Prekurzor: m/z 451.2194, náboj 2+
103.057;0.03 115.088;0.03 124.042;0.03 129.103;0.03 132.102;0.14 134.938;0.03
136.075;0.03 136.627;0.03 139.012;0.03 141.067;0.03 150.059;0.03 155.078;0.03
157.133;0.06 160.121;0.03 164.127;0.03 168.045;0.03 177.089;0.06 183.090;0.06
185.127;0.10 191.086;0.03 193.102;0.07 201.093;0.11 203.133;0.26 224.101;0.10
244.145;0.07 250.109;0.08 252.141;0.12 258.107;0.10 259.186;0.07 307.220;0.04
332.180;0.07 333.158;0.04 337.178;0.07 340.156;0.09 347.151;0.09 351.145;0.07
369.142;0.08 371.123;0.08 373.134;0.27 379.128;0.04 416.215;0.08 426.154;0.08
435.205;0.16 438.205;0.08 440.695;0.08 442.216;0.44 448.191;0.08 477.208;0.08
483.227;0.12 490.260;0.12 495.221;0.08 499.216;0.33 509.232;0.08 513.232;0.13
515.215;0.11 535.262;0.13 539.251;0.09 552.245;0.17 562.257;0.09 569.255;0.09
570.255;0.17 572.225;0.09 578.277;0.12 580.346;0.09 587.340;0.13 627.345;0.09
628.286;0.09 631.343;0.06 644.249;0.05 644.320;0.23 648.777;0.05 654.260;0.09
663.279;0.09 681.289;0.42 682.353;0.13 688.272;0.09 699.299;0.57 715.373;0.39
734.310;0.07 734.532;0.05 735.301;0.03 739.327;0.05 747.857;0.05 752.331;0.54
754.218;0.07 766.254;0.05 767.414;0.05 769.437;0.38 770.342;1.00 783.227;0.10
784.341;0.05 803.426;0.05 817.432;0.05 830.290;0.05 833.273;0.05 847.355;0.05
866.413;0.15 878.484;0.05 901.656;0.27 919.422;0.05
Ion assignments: 132.102 -> y1+ +L, 203.133 -> y2+ +A, 332.180 -> y3+ +E, 490.260 -> y5+ +SA, 644.320 -> y7+ +GP, 715.373 -> y8+ +A, 258.107 -> b3+ +GEA, 499.216 -> b6+ +GPS, 570.255 -> b7+ +A, 699.299 -> b8+ +E, 770.342 -> b9+ +A, 185.127 -> y2-H2O+, 552.245 -> b7-H2O+, 681.289 -> b8-H2O+, 752.331 -> b9-H2O+, 442.216 -> p-H2O++
Match: GEAGPSAEAL
How sure: 0.99
Molecular formula: C37H60N10O16 | Share of listed intensity explained: 44% | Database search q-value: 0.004 | Neutral mass: 900.424 Da | Order not shown by the fragments: G1-E2, G4-P5

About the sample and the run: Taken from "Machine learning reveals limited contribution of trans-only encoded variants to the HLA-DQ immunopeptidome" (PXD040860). Sampled organism(s): Homo sapiens. The sample: run type: fraction series; strain: IHW09075; material: HLA-homozygous B lymphoblastoid cells; medium: RPMI with 15% fetal bovine serum and sodium pyruvate; extract: HLA-DQ-bound peptides (SPVL3 antibody affinity eluate); fraction: RP-HPLC fraction 17. The samples were not digested with a protease. The measurements were made on TripleTOF 5600.